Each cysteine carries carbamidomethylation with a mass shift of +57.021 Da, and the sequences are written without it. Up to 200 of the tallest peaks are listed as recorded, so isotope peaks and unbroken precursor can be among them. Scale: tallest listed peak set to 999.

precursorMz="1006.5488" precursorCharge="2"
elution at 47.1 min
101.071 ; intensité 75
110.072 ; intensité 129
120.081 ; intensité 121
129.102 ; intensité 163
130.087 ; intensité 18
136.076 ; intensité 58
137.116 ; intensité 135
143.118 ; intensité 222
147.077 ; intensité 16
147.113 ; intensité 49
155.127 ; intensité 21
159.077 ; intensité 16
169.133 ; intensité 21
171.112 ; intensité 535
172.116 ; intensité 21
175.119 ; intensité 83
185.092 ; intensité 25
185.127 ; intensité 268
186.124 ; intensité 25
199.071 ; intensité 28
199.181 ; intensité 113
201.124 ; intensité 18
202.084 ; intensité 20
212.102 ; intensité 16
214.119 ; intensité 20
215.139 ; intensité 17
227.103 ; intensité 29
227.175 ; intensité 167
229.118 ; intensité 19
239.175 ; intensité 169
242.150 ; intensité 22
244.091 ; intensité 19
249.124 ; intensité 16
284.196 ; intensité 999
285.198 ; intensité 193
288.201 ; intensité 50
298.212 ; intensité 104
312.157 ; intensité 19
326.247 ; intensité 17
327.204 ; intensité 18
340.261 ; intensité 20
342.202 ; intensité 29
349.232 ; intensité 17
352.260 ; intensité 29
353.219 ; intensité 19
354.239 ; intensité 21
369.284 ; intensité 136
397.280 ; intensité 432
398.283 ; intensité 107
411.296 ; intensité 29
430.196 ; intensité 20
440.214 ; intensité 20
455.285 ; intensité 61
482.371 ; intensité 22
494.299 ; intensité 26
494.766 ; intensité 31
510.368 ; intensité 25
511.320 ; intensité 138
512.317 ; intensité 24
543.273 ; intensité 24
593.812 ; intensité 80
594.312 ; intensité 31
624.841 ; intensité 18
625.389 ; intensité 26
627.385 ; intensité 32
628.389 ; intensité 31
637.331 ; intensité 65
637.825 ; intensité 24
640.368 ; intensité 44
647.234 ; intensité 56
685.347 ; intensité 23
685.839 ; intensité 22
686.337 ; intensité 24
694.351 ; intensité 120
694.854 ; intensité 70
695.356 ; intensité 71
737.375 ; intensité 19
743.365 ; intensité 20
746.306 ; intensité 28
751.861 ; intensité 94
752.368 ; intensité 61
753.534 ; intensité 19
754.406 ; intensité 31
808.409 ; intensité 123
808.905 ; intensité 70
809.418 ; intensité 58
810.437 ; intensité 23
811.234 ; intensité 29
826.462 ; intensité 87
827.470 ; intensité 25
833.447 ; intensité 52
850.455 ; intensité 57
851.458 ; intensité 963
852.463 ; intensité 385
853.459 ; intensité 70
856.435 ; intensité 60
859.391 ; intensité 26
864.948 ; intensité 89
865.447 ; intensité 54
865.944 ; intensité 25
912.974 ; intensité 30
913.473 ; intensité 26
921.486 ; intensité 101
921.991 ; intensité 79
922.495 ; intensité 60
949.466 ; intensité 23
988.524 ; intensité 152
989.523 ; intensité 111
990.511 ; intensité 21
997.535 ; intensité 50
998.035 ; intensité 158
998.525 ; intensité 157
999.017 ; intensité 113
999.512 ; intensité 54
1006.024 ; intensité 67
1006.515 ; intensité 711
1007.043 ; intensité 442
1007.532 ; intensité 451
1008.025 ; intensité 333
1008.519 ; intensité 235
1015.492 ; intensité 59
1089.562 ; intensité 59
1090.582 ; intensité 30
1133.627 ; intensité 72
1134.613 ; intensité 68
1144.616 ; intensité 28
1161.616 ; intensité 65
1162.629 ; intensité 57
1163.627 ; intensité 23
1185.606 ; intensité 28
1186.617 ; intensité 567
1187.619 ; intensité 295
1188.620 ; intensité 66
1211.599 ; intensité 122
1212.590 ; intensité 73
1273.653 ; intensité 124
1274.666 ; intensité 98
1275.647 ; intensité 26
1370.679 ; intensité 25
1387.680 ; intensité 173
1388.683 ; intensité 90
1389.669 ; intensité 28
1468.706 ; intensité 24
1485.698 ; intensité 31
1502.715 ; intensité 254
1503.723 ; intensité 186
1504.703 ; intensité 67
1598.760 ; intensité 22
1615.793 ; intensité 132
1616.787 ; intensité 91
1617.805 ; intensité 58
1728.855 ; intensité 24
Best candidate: AVLLLDNSPTHPNENVLR[+10.0083]
Conf.: highly likely
Modifications: a heavy SILAC label on R18; Formula: C81[13C]6H144N22[15N]4O28; Theoretical neutral mass: 2011.0726 Da; Mass error: +5.2 ppm; Protein match: Jerky protein homolog-like (JRKL, Q9Y4A0); Protein positions: 287-304; Species: Homo sapiens
Annotation: 110.072 is H immonium | 143.118 is a2 | 171.112 is b2 | 172.116 is b2 iso1 | 185.092 is internal-SP | 185.127 is y1 | 186.124 is internal-NV-CO | 199.181 is internal-LL-CO | 201.124 is internal-LD-CO | 212.102 is internal-PN | 214.119 is internal-NV | 227.175 is internal-LL | 229.118 is internal-LD | 244.091 is internal-NE | 284.196 is b3 | 285.198 is b3 iso1 | 298.212 is y2 | 327.204 is internal-NVL | 340.261 is internal-LLL | 342.202 is internal-LLD | 369.284 is a4 | 397.280 is b4 | 398.283 is b4 iso1 | 455.285 is internal-LLLD | 482.371 is a5 | 494.299 is y4-NH3 | 510.368 is b5 | 511.320 is y4 | 593.812 is y10++ | 594.312 is y10++ iso1 | 625.389 is b6 | 637.331 is y11++ | 640.368 is y5 | 685.347 is y12-H2O++ | 685.839 is y12-NH3++ | 686.337 is y12-NH3++ iso1 | 694.351 is y12++ | 694.854 is y12++ iso1 | 695.356 is y12++ iso2 | 737.375 is y6-NH3 | 751.861 is y13++ | 752.368 is y13++ iso1 | 754.406 is y6 | 808.409 is b15++ | 808.905 is b15++ iso1 | 826.462 is b8 | 827.470 is b8 iso1 | 833.447 is y7-H2O | 851.458 is y7 | 852.463 is y7 iso1 | 853.459 is y7 iso2 | 856.435 is y15-NH3++ | 864.948 is y15++ | 865.447 is y15++ iso1 | 865.944 is y15++ iso2 | 912.974 is y16-NH3++ | 913.473 is y16-NH3++ iso1 | 921.486 is y16++ | 921.991 is y16++ iso1 | 922.495 is y16++ iso2 | 988.524 is y8 | 989.523 is y8 iso1 | 997.535 is precursor-H2O++ | 998.035 is precursor-NH3++ | 1089.562 is y9 | 1133.627 is a11 | 1161.616 is b11 | 1162.629 is b11 iso1 | 1163.627 is b11 iso2 | 1186.617 is y10 | 1187.619 is y10 iso1 | 1188.620 is y10 iso2 | 1273.653 is y11 | 1274.666 is y11 iso1 | 1370.679 is y12-NH3 | 1387.680 is y12 | 1388.683 is y12 iso1 | 1485.698 is y13-NH3 | 1502.715 is y13 | 1503.723 is y13 iso1 | 1598.760 is b15-NH3 | 1615.793 is b15 | 1616.787 is b15 iso1

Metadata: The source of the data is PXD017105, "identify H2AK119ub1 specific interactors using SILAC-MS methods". The sample originates from Homo sapiens. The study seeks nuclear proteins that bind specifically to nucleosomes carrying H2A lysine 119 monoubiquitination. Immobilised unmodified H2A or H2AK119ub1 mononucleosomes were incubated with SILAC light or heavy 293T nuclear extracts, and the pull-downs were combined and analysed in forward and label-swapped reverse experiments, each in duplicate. Experimental condition: strain: HEK293T; material: nuclear extract pull-down; extract: mononucleosome pull-down, in-gel digest; bait: H2AK119ub1 mononucleosome and unmodified H2A mononucleosome mixed. Protease for the digest: trypsin. Instrument and fragmentation method: Q Exactive, HCD.